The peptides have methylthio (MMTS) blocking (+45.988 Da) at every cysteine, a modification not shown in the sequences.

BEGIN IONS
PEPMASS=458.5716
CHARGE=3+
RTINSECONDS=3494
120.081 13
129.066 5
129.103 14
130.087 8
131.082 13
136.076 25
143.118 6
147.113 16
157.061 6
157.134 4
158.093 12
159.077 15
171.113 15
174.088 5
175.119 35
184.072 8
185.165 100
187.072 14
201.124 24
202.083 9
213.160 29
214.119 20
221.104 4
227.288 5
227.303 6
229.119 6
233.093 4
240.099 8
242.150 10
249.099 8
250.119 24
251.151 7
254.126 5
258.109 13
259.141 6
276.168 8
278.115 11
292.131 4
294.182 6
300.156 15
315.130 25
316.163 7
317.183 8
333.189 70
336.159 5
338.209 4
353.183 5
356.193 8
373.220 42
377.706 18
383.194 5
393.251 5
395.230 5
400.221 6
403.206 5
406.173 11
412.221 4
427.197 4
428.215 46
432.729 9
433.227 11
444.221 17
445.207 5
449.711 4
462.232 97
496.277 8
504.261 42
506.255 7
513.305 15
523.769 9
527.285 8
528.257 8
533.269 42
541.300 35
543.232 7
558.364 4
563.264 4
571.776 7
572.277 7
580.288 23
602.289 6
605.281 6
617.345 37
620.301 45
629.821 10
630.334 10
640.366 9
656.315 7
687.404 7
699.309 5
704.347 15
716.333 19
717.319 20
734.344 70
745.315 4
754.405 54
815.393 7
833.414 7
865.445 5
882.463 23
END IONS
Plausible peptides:
1) LGEQLVNSAEGTR 99%
Mass error: -1.2 ppm; Intensity explained: 60%; Cleavages seen: 11 of 12; Observed mass: 1372.693 Da; Residues whose order the peaks leave open: L1-G2
Fragment annotation: 185.165 = internal LV-CO | 462.232 = y4 | 333.189 = y3 | 734.344 = y7 | 754.405 = b7 | 428.215 = b4 | 620.301 = y6 | 533.269 = y5 | 175.119 = y1 | 541.300 = b5 | 213.160 = internal LV | 315.130 = internal GEQ | 214.119 = internal VN | 717.319 = y7-NH3 | 716.333 = y7-H2O | 444.221 = y4-H2O | 171.113 = b2 | 513.305 = a5 | 300.156 = b3 | 159.077 = internal SA | 187.072 = internal GE | 131.082 = internal SA-CO | 258.109 = internal EQ | 158.093 = y1-NH3 | 242.150 = internal QL | 640.366 = b6 | 202.083 = internal NS | 240.099 = internal EQ-H2O | 276.168 = y2 | 184.072 = internal NS-H2O | 833.414 = y8 | 316.163 = y3-NH3 | 400.221 = a4 | 259.141 = y2-NH3 | 602.289 = y6-H2O | 143.118 = a2 | 445.207 = y4-NH3 | 174.088 = internal NS-CO

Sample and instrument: Taxonomy: Arabidopsis thaliana. Experimental condition: strain: Col-0; material: seedlings, 7-day-old; extract: streptavidin pull-down of biotinylated proteins, on-bead trypsin digest. Peptides were produced with trypsin as the protease. The mass spectrometer used was Orbitrap Exploris 480, with HCD as the fragmentation method.